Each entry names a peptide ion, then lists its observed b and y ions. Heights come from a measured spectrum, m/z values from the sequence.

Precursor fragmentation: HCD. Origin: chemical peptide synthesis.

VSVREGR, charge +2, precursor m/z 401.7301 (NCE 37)
175.119 100 y1
187.108 3 b2
232.140 5 y2
308.680 1 y5^2+
352.196 2 y6^2+
361.183 3 y3
442.277 1 b4
571.320 1 b5

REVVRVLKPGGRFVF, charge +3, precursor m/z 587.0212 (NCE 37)
166.086 43 y1
265.155 7 y2
320.698 35 b5^2+
385.219 11 b3
390.214 20 y7^2+
484.288 36 b4
490.822 21 b8^2+
682.367 14 y6
687.922 8 y12^2+
737.456 15 y13^2+
779.420 100 y7
801.978 16 y14^2+
907.515 17 y8
1020.599 13 y9

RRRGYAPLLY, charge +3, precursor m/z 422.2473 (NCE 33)
157.108 1 b2^2+
182.081 50 y1
235.159 1 b3^2+
263.670 1 b4^2+
295.165 9 y2
313.210 1 b2
345.201 2 b5^2+
380.720 24 b6^2+
429.246 26 b7^2+
485.788 100 b8^2+
526.332 1 b4
542.330 19 b9^2+
760.432 1 b6
857.485 1 b7
970.569 1 b8

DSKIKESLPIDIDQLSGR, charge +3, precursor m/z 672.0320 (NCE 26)
175.119 1 y1
203.066 3 b2
232.140 5 y2
280.661 1 y5^2+
319.172 18 y3
331.161 3 b3
338.175 2 y6^2+
351.195 1 b6^2+
394.711 5 b7^2+
394.717 5 y7^2+
432.257 16 y4
444.245 6 b4
451.253 10 b8^2+
452.230 2 y8^2+
499.779 24 b9^2+
508.772 1 y9^2+
556.322 27 b10^2+
557.299 100 y10^2+
560.315 20 y5
572.340 2 b5
613.835 52 b11^2+
613.841 52 y11^2+
657.357 2 y12^2+
670.377 16 b12^2+
675.342 55 y6
701.383 3 b6
727.891 14 b13^2+
785.925 4 y14^2+
788.415 22 b7
788.426 22 y7
791.920 7 b14^2+
842.467 4 y15^2+
848.462 5 b15^2+
891.978 1 b16^2+
901.499 34 b8
903.453 49 y8
906.515 1 y16^2+
998.552 1 b9
1016.537 10 y9
1111.636 4 b10
1113.590 11 y10
1226.663 4 b11
1226.674 4 y11

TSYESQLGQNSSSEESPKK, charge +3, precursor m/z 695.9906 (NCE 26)
147.113 2 y1
189.087 33 b2
352.150 5 b3
372.261 8 y3
446.225 2 y8^2+
459.293 4 y4
481.193 10 b4
489.741 2 y9^2+
546.762 4 y10^2+
588.335 1 y5
610.791 4 y11^2+
639.302 27 y12^2+
695.844 82 y13^2+
717.378 3 y6
759.873 11 y14^2+
803.389 64 y15^2+
804.410 15 y7
809.368 5 b7
867.911 50 y16^2+
891.442 11 y8
949.442 100 y17^2+
978.474 8 y9
992.958 18 y18^2+
994.448 3 b9
1092.517 8 y10
1220.575 2 y11
1277.597 8 y12
1390.681 2 y13

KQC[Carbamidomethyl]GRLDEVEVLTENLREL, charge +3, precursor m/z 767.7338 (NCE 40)
132.102 6 y1
257.161 7 b2
417.191 4 b3
417.246 14 y3
429.716 20 b7^2+
494.237 32 b8^2+
543.772 19 b9^2+
608.293 27 b10^2+
644.373 43 y5
773.415 37 y6
858.425 23 b7
874.463 100 y7
943.005 4 y16^2+
987.547 64 y8
1023.020 11 y17^2+
1086.615 29 y9
1087.050 7 y18^2+
1215.579 34 b10
1443.769 4 y12

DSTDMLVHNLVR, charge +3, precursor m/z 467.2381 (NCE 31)
175.119 33 y1
203.066 22 b2
319.690 58 y5^2+
369.224 31 y6^2+
387.271 14 y3
425.767 25 y7^2+
491.287 39 y8^2+
501.314 56 y4
548.800 61 y9^2+
599.324 44 y10^2+
638.373 100 y5
737.442 64 y6
850.526 27 y7

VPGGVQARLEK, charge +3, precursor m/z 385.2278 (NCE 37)
147.113 39 y1
197.128 5 b2
254.150 1 b3
276.155 8 y2
308.692 1 y5^2+
311.171 18 b4
372.722 15 y6^2+
383.222 1 b8^2+
389.239 9 y3
410.240 1 b5
422.256 11 y7^2+
450.767 13 y8^2+
479.277 36 y9^2+
527.804 4 y10^2+
538.298 1 b6
545.341 15 y4
609.336 1 b7
616.378 77 y5
744.436 100 y6
765.437 1 b8
843.505 8 y7
900.526 15 y8
957.548 49 y9

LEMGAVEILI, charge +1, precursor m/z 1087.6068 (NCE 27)
243.134 20 b2
245.186 9 y2
502.233 40 b5
601.301 64 b6
730.344 100 b7
843.428 84 b8
956.512 24 b9

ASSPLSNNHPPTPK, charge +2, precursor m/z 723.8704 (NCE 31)
147.113 3 y1
159.076 4 b2
244.166 35 y2
246.108 1 b3
343.161 2 b4
345.213 3 y3
442.266 6 y4
456.245 1 b5
496.251 9 y9^2+
539.319 92 y5
552.793 4 y10^2+
601.320 100 y11^2+
644.836 38 y12^2+
676.378 7 y6
688.352 9 y13^2+
790.421 6 y7
904.464 14 y8
908.422 21 b9
991.496 43 y9
1005.475 1 b10
1104.580 12 y10
1201.632 25 y11
1203.575 12 b12
1288.664 3 y12

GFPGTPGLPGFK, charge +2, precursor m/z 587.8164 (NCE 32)
147.113 4 y1
205.097 5 b2
294.181 2 y2
302.150 3 b3
351.203 3 y3
358.211 20 y7^2+
359.171 1 b4
408.734 7 y8^2+
448.255 48 y4
460.219 5 b5
485.771 82 y10^2+
557.272 1 b6
559.306 1 y11^2+
561.340 3 y5
618.361 10 y6
715.414 100 y7
727.377 1 b8
816.461 11 y8
824.430 1 b9
873.483 24 y9
970.536 19 y10

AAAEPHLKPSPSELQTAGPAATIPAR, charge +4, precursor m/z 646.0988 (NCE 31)
143.081 16 b2
172.108 4 y3^2+
175.119 13 y1
214.119 16 b3
228.650 1 y4^2+
246.156 2 y2
343.161 17 b4
343.209 90 y3
398.737 69 y8^2+
427.248 15 y9^2+
440.214 1 b5
456.293 33 y4
476.921 3 b14^3+
501.772 2 b10^2+
519.607 6 b15^3+
553.290 4 b16^3+
557.341 100 y5
577.273 5 b6
595.976 5 b18^3+
628.378 92 y6
652.006 2 b20^3+
658.336 19 b13^2+
690.357 13 b7
699.415 49 y7
709.367 4 b22^3+
714.878 26 b14^2+
778.907 37 b15^2+
779.413 31 b24^3+
796.468 42 y8
818.452 8 b8
829.431 26 b16^2+
853.489 47 y9
864.949 16 b17^2+
893.460 62 b18^2+
924.526 7 y10
977.505 7 b20^2+
1002.537 4 b10
1025.574 3 y11
1315.664 3 b13
1428.748 4 b14

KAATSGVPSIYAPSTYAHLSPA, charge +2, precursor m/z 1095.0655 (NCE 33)
187.108 13 y2
200.139 3 b2
271.176 9 b3
274.140 6 y3
372.224 7 b4
459.256 14 b5
516.278 11 b6
524.283 11 y5
573.811 4 b12^2+
595.320 6 y6
615.346 100 b7
712.399 5 b8
901.957 23 b18^2+
912.515 10 b10
958.499 8 b19^2+
1002.015 12 b20^2+
1043.516 18 y10
1075.578 11 b11
1114.553 8 y11
1146.615 22 b12
1277.616 6 y12
1574.785 10 y15
1665.848 3 b17

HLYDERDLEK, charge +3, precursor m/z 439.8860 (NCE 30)
147.113 39 y1
251.150 74 b2
276.155 5 y2
330.687 6 y5^2+
389.239 10 y3
395.209 100 y6^2+
407.696 1 b6^2+
414.214 7 b3
452.722 2 y7^2+
465.209 44 b7^2+
504.266 3 y4
521.751 22 b8^2+
529.241 50 b4
534.254 25 y8^2+
586.273 25 b9^2+
590.796 24 y9^2+
658.283 1 b5
789.410 4 y6
904.437 8 y7
1067.500 3 y8